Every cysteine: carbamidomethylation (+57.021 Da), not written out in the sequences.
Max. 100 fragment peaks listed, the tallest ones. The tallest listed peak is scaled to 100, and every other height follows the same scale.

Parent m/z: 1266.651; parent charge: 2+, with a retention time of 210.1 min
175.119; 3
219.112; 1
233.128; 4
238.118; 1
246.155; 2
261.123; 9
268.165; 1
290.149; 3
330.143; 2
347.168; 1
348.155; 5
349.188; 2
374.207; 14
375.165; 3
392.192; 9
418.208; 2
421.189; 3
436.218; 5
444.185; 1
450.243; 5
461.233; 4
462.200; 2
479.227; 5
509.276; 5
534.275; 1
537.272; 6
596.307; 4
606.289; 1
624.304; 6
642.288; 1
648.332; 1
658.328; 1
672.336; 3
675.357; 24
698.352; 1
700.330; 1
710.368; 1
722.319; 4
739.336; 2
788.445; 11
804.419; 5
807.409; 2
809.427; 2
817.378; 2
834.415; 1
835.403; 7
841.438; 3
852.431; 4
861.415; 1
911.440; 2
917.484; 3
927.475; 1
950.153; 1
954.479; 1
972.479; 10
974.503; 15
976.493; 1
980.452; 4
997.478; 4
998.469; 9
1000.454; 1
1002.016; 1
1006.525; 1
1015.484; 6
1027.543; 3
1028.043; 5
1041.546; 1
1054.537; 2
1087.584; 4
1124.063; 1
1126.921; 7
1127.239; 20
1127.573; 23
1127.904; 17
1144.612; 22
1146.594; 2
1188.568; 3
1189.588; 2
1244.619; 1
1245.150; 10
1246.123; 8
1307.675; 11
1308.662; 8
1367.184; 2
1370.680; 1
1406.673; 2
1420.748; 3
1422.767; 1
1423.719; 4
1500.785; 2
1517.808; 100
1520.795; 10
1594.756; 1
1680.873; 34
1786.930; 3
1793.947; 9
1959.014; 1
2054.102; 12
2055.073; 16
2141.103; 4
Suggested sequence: (carb)-YGKSPYLYPLYGLGELPQGFAR (almost certain)
Mods: carbamylation on the N-terminus
Calculated monoisotopic mass: 2531.2849 Da
Backbone bonds with an ion: 16 of 21
Neutral mass: 2531.287 Da
Assigned peaks:
  1517.808 y14
  1680.873 y15
  675.357 y6
  1127.573 y11-17
  1144.612 y11
  974.503 y9
  374.207 internal-PYL
  2054.102 y18
  788.445 y7
  1307.675 y12
  998.469 b8-17
  392.192 b3
  261.123 internal-PY
  1793.947 y16
  835.403 b7-17
  537.272 internal-PYLY
  1015.484 b8
  479.227 b4
  450.243 y4
  348.155 internal-SPY
  1028.043 y18^2+ iso1
  2141.103 y19
  997.478 b8-18
  1087.584 y10
  852.431 b7
  233.128 internal-PY-28
  722.319 b6-17
  1420.748 y13
  917.484 y8
  1027.543 y18^2+
  175.119 y1
  375.165 b3-17
  330.143 internal-SPY-18
  246.155 y2
  462.200 b4-17
  739.336 b6
  1500.785 y14-17
  834.415 b7-18
  658.328 y6-17
  219.112 internal-FA
  1370.680 b11-18

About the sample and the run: Species sampled: Homo sapiens. The sample: strain: LoVo. Proteins were cut into peptides with trypsin. Fragmented by HCD.